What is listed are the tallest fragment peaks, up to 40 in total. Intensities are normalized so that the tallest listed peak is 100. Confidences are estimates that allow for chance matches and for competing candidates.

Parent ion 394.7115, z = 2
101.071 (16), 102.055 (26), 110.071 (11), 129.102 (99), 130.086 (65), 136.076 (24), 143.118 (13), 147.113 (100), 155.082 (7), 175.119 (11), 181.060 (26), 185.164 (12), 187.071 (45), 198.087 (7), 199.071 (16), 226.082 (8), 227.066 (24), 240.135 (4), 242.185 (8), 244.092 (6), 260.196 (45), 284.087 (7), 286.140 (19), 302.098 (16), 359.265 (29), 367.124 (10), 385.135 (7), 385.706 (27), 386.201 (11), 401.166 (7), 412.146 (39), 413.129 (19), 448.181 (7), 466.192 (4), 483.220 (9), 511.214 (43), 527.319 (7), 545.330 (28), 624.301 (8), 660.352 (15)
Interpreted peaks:
| m/z | ion |
|---|---|
| 147.113 | y1+ |
| 260.196 | y2+ |
| 359.265 | y3+ |
| 545.330 | y5+ |
| 660.352 | y6+ |
| 244.092 | b2+ |
| 129.102 | y1-H2O+ |
| 130.086 | y1-NH3+ |
| 242.185 | y2-H2O+ |
| 527.319 | y5-H2O+ |
| 226.082 | b2-H2O+ |
| 227.066 | b2-NH3+ |
| 284.087 | b3-NH3+ |
| 412.146 | b4-H2O+ |
| 413.129 | b4-NH3+ |
| 511.214 | b5-H2O+ |
| 624.301 | b6-H2O+ |
| 101.071 | a1+ |
| 385.706 | prec-H2O++ |
| 386.201 | prec-NH3++ |
| 187.071 | internal GE |
| 286.140 | internal GEV |
| 302.098 | internal DGE |
| 401.166 | internal DGEV |
| 102.055 | immonium E |
Call: QDGEVLK (confidence 0.99)
Modified residues: none
Molecular formula: C33H57N9O13
Monoisotopic mass: 787.4076 Da
Mass error: +1.1 ppm
Explained intensity: 81%
Bonds covered: 5 of 6
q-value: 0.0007
Observed mass: 787.408 Da

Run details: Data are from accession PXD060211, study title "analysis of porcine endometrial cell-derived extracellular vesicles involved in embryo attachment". The origin of the sample is Sus scrofa domesticus. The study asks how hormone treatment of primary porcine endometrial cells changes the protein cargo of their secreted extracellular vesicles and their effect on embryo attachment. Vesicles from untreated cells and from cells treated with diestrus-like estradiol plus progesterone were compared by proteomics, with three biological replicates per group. Conditions of this sample: strain: primary endometrial cells; material: extracellular vesicles from cell culture medium; medium: DMEM without fetal bovine serum. Proteins were cut into peptides with trypsin. Instrument used: Q Exactive.